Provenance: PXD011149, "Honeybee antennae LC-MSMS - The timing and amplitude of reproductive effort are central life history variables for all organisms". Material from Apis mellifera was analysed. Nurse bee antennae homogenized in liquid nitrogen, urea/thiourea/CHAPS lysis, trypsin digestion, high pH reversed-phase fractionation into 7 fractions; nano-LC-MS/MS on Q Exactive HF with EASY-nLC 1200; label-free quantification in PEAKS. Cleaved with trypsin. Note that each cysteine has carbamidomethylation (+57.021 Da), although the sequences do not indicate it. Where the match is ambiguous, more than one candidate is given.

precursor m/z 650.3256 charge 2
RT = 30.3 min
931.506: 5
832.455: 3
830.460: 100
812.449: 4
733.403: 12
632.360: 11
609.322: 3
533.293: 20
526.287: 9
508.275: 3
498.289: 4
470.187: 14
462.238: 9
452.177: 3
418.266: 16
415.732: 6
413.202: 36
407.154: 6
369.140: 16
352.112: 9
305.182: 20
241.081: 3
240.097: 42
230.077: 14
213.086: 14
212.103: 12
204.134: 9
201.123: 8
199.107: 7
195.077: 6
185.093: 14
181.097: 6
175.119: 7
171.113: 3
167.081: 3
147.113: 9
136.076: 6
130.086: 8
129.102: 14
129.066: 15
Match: [Gln->pyro-Glu]-QQETPTVDITGK, probability 99%
Mods: cyclisation to pyroglutamate on the N-terminus | Molecular formula: C55H90N14O22 | Monoisotopic mass: 1298.6354 Da | Error: +1.0 ppm | Share of listed intensity explained: 78% | From protein: Spectrin alpha chain isoform X1 (551291, A0A7M7IGA1) | Protein positions: 962-973 | Observed mass: 1298.637 Da
Peak labels: 830.460 -> y8; 240.097 -> b2; 413.202 -> internal PTVD; 533.293 -> y5; 305.182 -> y3; 369.140 -> b3; 418.266 -> y4; 470.187 -> b4; 129.102 -> y1-H2O; 733.403 -> y7; 212.103 -> a2; 632.360 -> y6; 352.112 -> b3-NH3; 204.134 -> y2; 526.287 -> internal PTVDI; 147.113 -> y1; 130.086 -> y1-NH3; 201.123 -> internal TV; 199.107 -> internal TP; 415.732 -> y8^2; 181.097 -> internal TP-H2O; 931.506 -> y9; 812.449 -> y8-H2O; 452.177 -> b4-H2O; 171.113 -> internal TP-CO